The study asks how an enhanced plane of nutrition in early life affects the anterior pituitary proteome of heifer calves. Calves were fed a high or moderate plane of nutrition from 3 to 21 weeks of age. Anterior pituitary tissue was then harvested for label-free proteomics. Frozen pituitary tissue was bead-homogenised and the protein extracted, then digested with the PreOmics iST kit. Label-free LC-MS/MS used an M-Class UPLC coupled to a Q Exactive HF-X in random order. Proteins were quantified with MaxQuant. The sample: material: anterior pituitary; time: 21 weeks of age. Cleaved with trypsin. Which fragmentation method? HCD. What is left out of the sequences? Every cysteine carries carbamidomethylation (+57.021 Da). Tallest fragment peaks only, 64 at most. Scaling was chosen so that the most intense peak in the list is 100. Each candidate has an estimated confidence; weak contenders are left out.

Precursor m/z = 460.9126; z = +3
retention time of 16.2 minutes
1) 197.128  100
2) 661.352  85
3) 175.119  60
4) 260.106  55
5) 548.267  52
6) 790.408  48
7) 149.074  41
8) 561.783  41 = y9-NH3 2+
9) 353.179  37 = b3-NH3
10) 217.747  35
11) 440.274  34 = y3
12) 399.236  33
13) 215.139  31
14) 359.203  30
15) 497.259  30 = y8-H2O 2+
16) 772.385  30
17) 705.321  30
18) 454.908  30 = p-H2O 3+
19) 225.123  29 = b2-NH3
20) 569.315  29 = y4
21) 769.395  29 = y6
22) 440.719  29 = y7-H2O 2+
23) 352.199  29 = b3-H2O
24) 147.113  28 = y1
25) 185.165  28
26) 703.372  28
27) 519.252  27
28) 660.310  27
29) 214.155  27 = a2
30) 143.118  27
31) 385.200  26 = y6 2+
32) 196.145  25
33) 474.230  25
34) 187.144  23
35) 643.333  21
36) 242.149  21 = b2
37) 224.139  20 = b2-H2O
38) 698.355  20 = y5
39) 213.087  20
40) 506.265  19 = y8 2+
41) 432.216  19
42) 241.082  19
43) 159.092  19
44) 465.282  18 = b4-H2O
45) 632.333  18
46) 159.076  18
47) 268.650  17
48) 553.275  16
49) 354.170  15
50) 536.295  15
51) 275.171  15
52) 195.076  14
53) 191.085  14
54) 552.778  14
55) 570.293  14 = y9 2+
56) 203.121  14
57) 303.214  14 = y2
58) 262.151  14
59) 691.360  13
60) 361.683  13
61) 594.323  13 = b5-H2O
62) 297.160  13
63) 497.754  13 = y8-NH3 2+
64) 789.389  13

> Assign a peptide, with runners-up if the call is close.
#1 QLQLEAEEHRK | 0.99